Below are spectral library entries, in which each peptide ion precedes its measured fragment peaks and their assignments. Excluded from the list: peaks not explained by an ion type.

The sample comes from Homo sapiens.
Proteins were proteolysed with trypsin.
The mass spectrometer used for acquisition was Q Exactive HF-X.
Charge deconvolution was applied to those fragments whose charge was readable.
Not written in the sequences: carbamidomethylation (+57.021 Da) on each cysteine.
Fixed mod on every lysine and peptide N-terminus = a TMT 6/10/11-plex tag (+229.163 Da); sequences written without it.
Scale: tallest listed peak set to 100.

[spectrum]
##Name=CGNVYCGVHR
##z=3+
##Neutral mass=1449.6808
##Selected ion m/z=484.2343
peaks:
(110.071,17) imm(H),
(112.087,7) imm(R-NH3),
(136.076,56) imm(Y),
(158.092,13) y1-NH3+,
(175.119,100) y1+,
(230.170,34) cleaved tag,
(390.201,6) b1+,
(468.267,14) y4+,
(533.270,7) a3+,
(561.265,55) b3+,
(628.297,27) y5+,
(632.338,12) a4+,
(660.334,22) b4+
P(correct): 99%

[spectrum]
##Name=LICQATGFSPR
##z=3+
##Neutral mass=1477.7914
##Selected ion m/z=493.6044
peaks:
(101.071,14) imm(Q),
(112.087,2) imm(R-NH3),
(120.081,14) imm(F),
(133.043,44) imm(C(cam)),
(158.092,5) y1-NH3+,
(159.076,3) TG internal,
(175.119,16) y1+,
(185.092,2) SP internal,
(230.170,24) cleaved tag,
(235.108,2) FS internal,
(255.145,31) y2-NH3+,
(272.172,19) y2+,
(289.096,4) CQ internal,
(315.259,10) a1+,
(342.177,9) y3-NH3+,
(343.254,66) b1+,
(359.204,18) y3+,
(428.343,11) a2+,
(456.338,100) b2+,
(506.272,14) y4+,
(563.293,51) y5+,
(588.374,7) a3+,
(616.369,43) b3+,
(664.341,24) y6+,
(716.433,6) a4+,
(717.367,9) y7-H2O+,
(735.378,13) y7+,
(744.424,7) b4+,
(815.465,2) b5+
P(correct): 99%

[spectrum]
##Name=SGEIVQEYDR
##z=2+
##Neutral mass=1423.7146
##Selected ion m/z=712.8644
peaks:
(101.071,7) imm(Q),
(102.055,7) imm(E),
(112.087,11) imm(R-NH3),
(136.076,24) imm(Y),
(158.092,11) y1-NH3+,
(175.119,100) y1+,
(230.170,67) cleaved tag,
(273.119,14) y2-NH3+,
(289.207,6) a1+,
(290.146,4) y2+,
(317.202,13) b1+,
(357.175,5) VQE internal,
(374.224,6) b2+,
(436.182,10) y3-NH3+,
(453.209,22) y3+,
(475.271,9) a3+,
(503.266,42) b3+,
(582.250,5) y4+,
(588.357,4) a4+,
(616.350,49) b4+,
(687.425,4) a5+,
(710.310,4) y5+,
(715.419,38) b5+,
(809.378,3) y6+,
(843.478,9) b6+,
(972.519,5) b7+
P(correct): 99%

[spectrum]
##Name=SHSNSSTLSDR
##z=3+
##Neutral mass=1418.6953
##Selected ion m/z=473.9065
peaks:
(110.071,25) imm(H),
(112.087,15) imm(R-NH3),
(158.093,9) y1-NH3+,
(175.119,100) y1+,
(227.634,25) b2++,
(230.171,23) cleaved tag,
(290.146,3) y2+,
(317.202,11) b1+,
(319.166,7) b4-H2O++,
(328.173,16) b4++,
(362.683,6) b5-H2O++,
(377.178,20) y3+,
(426.267,6) a2+,
(436.252,4) b2-H2O+,
(454.262,30) b2+,
(490.263,16) y4+,
(523.283,9) b3-H2O+,
(541.295,15) b3+,
(591.310,17) y5+,
(678.343,12) y6+,
(765.372,3) y7+
P(correct): 99%

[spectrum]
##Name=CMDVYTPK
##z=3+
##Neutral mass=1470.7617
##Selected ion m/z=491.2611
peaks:
(136.076,73) imm(Y),
(230.170,100) cleaved tag,
(237.168,15) y2++,
(376.275,48) y1+,
(390.201,8) b1+,
(473.329,67) y2+,
(636.268,90) b3+,
(735.337,33) b4+,
(898.400,6) b5+
P(correct): 99%